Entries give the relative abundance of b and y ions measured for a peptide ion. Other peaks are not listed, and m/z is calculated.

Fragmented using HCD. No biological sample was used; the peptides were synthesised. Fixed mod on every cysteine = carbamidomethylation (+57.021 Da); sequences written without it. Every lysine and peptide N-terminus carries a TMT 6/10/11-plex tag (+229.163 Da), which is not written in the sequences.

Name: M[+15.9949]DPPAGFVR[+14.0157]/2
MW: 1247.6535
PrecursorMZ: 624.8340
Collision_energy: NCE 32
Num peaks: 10
189.135 15 y1
377.206 4 b1
492.233 38 b2
563.330 2 y5
660.383 2 y6
757.436 100 y7
814.397 2 b6
872.462 3 y8
961.465 3 b7
1060.533 3 b8

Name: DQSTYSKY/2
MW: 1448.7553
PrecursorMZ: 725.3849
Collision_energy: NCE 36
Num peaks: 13
345.197 100 b1
473.256 46 b2
539.339 41 y2
560.288 41 b3
626.371 66 y3
634.848 43 b7^2
661.335 86 b4
789.434 50 y4
824.399 68 b5
890.482 31 y5
911.431 65 b6
977.514 57 y6
1105.573 62 y7

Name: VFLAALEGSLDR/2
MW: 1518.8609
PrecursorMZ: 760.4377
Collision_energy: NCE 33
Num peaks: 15
175.119 86 y1
329.239 91 b1
476.307 47 b2
547.283 55 y5
589.391 51 b3
660.428 39 b4
731.465 53 b5
844.549 23 b6
860.447 24 y8
931.484 42 y9
973.592 27 b7
1044.568 32 y10
1117.646 9 b9
1191.637 100 y11
1345.756 25 b11

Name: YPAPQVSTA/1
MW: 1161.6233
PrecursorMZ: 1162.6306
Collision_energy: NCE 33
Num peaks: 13
191.103 1 y2
393.234 100 b1
490.286 23 b2
505.262 2 y5
561.323 93 b3
602.314 58 y6
658.376 3 b4
673.352 4 y7
770.404 37 y8
786.435 33 b5
885.503 21 b6
972.535 10 b7
1073.583 8 b8

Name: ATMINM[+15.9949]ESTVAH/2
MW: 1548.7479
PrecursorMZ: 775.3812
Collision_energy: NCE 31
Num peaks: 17
156.077 100 y1
227.114 61 y2
301.207 7 b1
326.182 8 y3
402.255 5 b2
427.230 5 y4
514.262 7 y5
533.295 18 b3
646.380 31 b4
760.422 25 b5
904.383 1 y8
907.458 6 b6
1036.500 9 b7
1123.532 6 b8
1224.580 10 b9
1323.649 11 b10
1394.686 14 b11

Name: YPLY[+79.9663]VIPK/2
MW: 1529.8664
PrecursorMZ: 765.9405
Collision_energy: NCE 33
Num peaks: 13
376.276 7 y1
393.234 100 b1
473.328 94 y2
490.286 2 b2
569.827 16 y7^2
586.413 12 y3
603.370 4 b3
685.481 5 y4
846.400 6 b4
928.511 3 y5
945.468 8 b5
1058.552 13 b6
1138.647 29 y7

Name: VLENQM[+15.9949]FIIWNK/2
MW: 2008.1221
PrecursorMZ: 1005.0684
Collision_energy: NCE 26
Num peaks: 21
329.239 50 b1
376.276 38 y1
442.323 25 b2
490.319 38 y2
571.365 50 b3
676.398 100 y3
685.408 12 b4
789.482 62 y4
813.467 25 b5
840.953 12 y11^2
902.566 25 y5
960.502 25 b6
1049.635 25 y6
1107.571 25 b7
1220.655 50 b8
1333.739 75 b9
1438.771 38 y9
1519.818 38 b10
1567.814 25 y10
1633.861 12 b11
1680.898 38 y11

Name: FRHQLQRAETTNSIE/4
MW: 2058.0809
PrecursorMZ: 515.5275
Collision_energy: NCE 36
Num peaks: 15
148.060 59 y1
261.145 4 y2
267.173 2 b2^2
399.238 1 b7^3
456.274 1 b5^2
465.932 5 b9^3
499.614 5 b10^3
533.297 14 b11^3
571.311 100 b12^3
598.354 1 b7^2
600.322 95 b13^3
638.017 2 b14^3
799.442 4 b11^2
856.463 15 b12^2
899.979 10 b13^2